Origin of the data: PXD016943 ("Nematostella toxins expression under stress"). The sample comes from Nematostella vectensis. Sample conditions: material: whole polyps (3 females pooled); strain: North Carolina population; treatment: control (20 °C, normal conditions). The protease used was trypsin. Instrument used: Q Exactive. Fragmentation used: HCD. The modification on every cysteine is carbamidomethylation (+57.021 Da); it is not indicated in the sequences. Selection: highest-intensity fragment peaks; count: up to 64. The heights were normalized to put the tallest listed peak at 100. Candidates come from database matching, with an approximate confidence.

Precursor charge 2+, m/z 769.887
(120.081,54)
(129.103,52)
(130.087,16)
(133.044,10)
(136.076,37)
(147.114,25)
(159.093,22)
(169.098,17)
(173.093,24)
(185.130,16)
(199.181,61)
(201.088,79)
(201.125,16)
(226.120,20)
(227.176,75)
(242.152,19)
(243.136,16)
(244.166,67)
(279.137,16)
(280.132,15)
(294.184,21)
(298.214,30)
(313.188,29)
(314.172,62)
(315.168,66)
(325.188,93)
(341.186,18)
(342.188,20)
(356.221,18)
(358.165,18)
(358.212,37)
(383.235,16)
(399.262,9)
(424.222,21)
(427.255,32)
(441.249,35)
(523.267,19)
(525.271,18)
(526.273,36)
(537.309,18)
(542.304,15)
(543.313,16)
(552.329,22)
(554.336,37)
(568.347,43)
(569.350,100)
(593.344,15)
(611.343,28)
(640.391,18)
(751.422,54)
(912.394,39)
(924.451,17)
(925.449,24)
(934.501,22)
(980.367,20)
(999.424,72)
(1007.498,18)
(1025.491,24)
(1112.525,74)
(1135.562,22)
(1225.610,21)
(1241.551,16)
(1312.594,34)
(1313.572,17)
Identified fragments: 593.344: y5; 924.451: y8; 1025.491: y9; 1112.525: y10; 1225.610: y11; 201.088: b2; 314.172: b3; 427.255: b4; 173.093: a2; 399.262: a4; 136.076: imm Y
Peptide call: AEILSTSEDGVYVR
Reliability: high
Mods: none | Share of listed intensity explained: 19% | Bond coverage: 6 of 13 | Source protein: Tudor domain-containing protein (NEMVEDRAFT_v1g245679, A7SJJ0) | Residues: 2903-2916 | Protein's organism: Nematostella vectensis | Neutral mass: 1537.759 Da | Residues whose order the peaks leave open: A1-E2, S7-D9, G10-R14